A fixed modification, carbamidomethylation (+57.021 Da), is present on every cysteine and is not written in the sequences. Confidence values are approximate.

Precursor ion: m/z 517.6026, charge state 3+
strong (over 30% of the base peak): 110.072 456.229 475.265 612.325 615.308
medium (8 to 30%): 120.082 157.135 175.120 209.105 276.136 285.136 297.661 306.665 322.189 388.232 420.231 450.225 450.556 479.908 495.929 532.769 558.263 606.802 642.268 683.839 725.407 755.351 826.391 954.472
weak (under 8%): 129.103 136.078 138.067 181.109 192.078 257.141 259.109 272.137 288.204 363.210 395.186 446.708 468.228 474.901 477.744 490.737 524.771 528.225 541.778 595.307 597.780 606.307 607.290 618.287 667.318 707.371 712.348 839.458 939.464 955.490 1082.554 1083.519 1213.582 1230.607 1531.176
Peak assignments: imm. H = 110.072, imm. F = 120.082, a2 = 157.135, y1 = 175.120, int AH-CO = 181.109, int AH = 209.105, int HF-CO = 257.141, y2-NH3 = 272.137, int FQ = 276.136, int HF = 285.136, y5-H2O 2+ = 297.661, y5 2+ = 306.665, b3 = 322.189, y6 2+ = 363.210, y3 = 388.232, y7 2+ = 420.231, y11 3+ = 456.229, y4 = 475.265, y8 2+ = 477.744, y12 3+ = 479.908, int HFQD = 528.225, y9-H2O 2+ = 532.769, y9 2+ = 541.778, y5-NH3 = 595.307, y10-H2O 2+ = 606.307, y10-NH3 2+ = 606.802, y5 = 612.325, y10 2+ = 615.308, y11 2+ = 683.839, b6 = 712.348, y6 = 725.407, b7 = 826.391, y7 = 839.458, b8 = 939.464, y8 = 954.472, y9 = 1082.554
Possible peptides:
* IAHFQDNLHSVNR - near certain, 99%
Modified residues: none | Formula: C67H103N23O20 | Explained intensity: 82% | Bond coverage: 11 of 12 | Protein: Mediator of RNA polymerase II transcription subunit 27 (MED27, Q6P2C8) | Protein positions: 53-65 | Measured neutral mass: 1549.786 Da

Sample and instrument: This sample is of Homo sapiens origin. Dissociation method: HCD.